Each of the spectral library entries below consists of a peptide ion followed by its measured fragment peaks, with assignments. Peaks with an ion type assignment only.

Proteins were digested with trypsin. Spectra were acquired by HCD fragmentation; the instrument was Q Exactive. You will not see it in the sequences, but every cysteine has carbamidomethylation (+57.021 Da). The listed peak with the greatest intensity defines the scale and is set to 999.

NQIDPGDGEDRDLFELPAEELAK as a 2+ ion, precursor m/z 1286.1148
298.139,22 [int(PAE)]
331.234,39 [y3+]
356.193,37 [b3+]
427.183,50 [int(PAEE)]
460.277,47 [y4+]
471.220,71 [b4+]
540.266,36 [int(PAEEL)]
571.200,26 [int(PGDGED)]
589.322,27 [y5+]
611.306,24 [int(PAEELA)]
740.317,64 [b7+]
757.409,214 [y7+]
870.493,68 [y8+]
916.457,85 [y16++]
999.541,21 [y9+]
1042.003,26 [y19-H2O++]
1042.510,37 [y19-H2O++ M+1]
1051.010,999 [y19++]
1108.514,20 [y20++]
1121.001,30 [b20++]
1177.545,22 [b21++]
1213.062,23 [b22++]
1259.694,34 [y11+]
1277.609,169 [precursor-NH3++]
1312.539,29 [b12+]
1530.812,43 [y13+]
1701.741,62 [b15+]
1814.818,145 [b16+]
1831.911,85 [y16+]
2101.023,43 [y19+]
2111.946,22 [b19+]
Posterior probability: 0.99

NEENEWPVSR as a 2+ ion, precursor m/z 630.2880
87.056,105 [a1+]
102.055,158 [E immonium]
175.119,219 [y1+]
216.098,376 [a2+]
226.082,195 [b2-H2O+]
244.093,482 [b2+]
262.151,151 [y2+]
373.136,206 [b3+]
458.273,999 [y4+]
616.222,105 [b5+]
644.352,479 [y5+]
773.392,163 [y6+]
887.438,370 [y7+]
1016.478,431 [y8+]
Posterior probability: 0.99

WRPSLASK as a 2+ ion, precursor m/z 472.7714
70.066,226 [P immonium]
84.081,278 [K-NH3 immonium]
86.097,999 [L/I immonium]
129.102,569 [y1-H2O+]
130.086,160 [y1-NH3+]
147.113,293 [y1+]
216.134,87 [y2-H2O+]
234.145,239 [y2+]
326.160,90 [b2-NH3+]
343.188,73 [b2+]
463.766,116 [precursor-H2O++]
464.261,80 [precursor-NH3++]
640.356,79 [b5+]
711.394,235 [b6+]
798.424,139 [b7+]
Posterior probability: 0.98